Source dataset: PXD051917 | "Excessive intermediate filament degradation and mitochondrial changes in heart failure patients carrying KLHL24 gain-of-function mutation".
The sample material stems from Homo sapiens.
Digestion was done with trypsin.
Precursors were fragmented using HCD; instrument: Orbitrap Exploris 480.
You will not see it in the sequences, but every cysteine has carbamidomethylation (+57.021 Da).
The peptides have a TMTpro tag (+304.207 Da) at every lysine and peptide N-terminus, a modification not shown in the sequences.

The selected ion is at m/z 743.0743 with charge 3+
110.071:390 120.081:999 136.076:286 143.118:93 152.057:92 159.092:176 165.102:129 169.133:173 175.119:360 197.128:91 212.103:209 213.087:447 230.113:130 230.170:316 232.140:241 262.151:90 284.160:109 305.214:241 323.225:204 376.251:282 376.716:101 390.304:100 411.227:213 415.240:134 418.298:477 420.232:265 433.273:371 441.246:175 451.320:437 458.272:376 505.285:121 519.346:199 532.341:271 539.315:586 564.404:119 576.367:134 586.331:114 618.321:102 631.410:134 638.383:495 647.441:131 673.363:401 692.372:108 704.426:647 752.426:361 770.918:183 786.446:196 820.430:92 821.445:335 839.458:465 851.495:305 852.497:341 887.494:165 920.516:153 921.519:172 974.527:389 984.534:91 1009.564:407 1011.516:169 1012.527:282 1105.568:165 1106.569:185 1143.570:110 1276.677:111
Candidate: AYVNSLGLMSTLSQPVSR (confident)
Chemical formula: C91[13C]7H164N24[15N]2O30S | Theoretical neutral mass: 2226.2003 Da | Error: +0.3 ppm | Matched intensity: 40% | Backbone bonds with an ion: 15 of 17 | Source protein: A-kinase anchor protein SPHKAP (SPHKAP, Q2M3C7) | Position in protein: 1095-1112 | Taxon: Homo sapiens | Neutral mass: 2226.201 Da | Residues the ladder does not order: L6-G7, P15-V16
What each peak is: 136.076 -> imm(Y), 175.119 -> y1, 262.151 -> y2, 284.160 -> int(PVS), 305.214 -> cleaved tag, 376.251 -> b1, 415.240 -> int(LGLM), 441.246 -> y4-NH3, 458.272 -> y4, 539.315 -> b2, 586.331 -> y5, 638.383 -> b3, 673.363 -> y6, 752.426 -> b4, 786.446 -> y7, 821.445 -> b5-H2O, 839.458 -> b5, 887.494 -> y8, 974.527 -> y9, 1009.564 -> b7, 1105.568 -> y10, 1106.569 -> y10 M+1